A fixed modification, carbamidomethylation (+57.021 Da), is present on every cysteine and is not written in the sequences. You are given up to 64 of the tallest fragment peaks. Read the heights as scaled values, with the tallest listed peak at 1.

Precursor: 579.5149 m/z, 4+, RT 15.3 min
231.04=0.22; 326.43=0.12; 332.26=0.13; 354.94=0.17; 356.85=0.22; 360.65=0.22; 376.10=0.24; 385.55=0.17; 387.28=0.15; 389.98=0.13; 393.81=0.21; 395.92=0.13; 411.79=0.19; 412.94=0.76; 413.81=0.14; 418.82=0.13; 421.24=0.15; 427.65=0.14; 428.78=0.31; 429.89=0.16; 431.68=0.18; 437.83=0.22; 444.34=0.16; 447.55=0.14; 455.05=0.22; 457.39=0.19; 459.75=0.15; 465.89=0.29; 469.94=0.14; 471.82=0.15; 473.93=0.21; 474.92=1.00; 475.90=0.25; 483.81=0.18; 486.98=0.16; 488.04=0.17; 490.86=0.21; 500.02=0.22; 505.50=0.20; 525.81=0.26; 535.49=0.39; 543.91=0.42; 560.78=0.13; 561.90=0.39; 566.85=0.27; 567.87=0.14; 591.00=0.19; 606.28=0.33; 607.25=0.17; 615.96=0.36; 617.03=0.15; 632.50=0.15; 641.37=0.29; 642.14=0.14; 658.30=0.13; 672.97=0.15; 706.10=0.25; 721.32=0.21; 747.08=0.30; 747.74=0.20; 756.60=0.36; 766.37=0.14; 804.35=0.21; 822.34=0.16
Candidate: KTDENSETETTEQTDTETKK (confidence 99%)
Molecular formula: C91H151N25O45 | Precursor mass error: +0.4 ppm | Intensity explained: 17% | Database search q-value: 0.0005 | Protein's organism: Filifactor alocis
Peak identities: y3 (376.10), y10 2+ (591.00), y5 (606.28), y5 13C (607.25), y11 2+ (641.37), y12 2+ (706.10), y6 (721.32), y13 2+ (756.60), b7 or y7-H2O (804.35), y7 (822.34)

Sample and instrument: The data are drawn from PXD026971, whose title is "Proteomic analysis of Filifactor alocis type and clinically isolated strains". This sample is of Filifactor alocis origin. Conditions of this sample: material: cells; medium: fastidious anaerobe agar; time: 3 days; extract: tryptic digest (PreOmics iST). Peptides were generated by digestion with trypsin. These are HCD spectra acquired on Orbitrap Fusion. Fragments were measured at unit resolution, so match them within 0.5 m/z.